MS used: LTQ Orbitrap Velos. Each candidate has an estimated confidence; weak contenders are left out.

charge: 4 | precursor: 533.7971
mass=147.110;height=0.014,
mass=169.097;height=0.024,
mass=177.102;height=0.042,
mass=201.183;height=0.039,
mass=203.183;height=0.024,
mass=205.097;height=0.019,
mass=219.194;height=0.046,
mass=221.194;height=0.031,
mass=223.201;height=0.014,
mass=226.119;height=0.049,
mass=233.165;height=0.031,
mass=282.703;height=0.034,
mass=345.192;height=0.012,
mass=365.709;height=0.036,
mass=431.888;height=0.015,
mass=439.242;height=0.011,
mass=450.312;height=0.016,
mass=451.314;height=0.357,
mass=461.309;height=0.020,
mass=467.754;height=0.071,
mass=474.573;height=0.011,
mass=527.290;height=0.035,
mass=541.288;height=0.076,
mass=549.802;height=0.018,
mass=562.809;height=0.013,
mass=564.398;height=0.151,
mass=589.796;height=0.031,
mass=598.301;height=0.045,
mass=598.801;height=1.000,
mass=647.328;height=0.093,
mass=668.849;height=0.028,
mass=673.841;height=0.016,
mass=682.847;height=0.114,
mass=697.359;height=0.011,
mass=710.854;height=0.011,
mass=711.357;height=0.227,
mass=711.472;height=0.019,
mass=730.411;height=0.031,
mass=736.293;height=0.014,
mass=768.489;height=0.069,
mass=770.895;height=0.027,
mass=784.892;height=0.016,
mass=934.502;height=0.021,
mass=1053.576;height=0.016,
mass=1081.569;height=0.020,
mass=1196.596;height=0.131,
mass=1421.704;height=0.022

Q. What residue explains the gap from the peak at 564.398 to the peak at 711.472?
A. Observed difference: 147.074. Matching residue: phenylalanine (F). Residue mass: 147.068.

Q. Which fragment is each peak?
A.
- 451.314: y1
- 564.398: y2
- 282.703: y2^2
- 711.472: y3
- 768.489: y4
- 461.309: b1
- 730.411: b4
- 365.709: b4^2
- 439.242: b5^2
- 934.502: b6
- 467.754: b6^2
- 1081.569: b7
- 541.288: b7^2
- 1196.596: b8
- 598.801: b8^2
- 647.328: b9^2
- 682.847: b10^2
- 1421.704: b11
- 711.357: b11^2
- 784.892: b12^2
- 589.796: b8-18^2
- 673.841: b10-18^2
- 1053.576: a7
- 169.097: internal-PA
- 177.102: internal-FG-28
- 205.097: internal-FG
- 226.119: internal-PAG

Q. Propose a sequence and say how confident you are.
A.
1. [iTRAQ8plex]-RPGDFGFDPAGFLK[iTRAQ8plex] (almost certain, 99%)

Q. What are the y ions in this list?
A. y1, y2, y3 and y4.

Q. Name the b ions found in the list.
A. b1, b4, b5, b6, b7, b8, b9, b10, b11 and b12.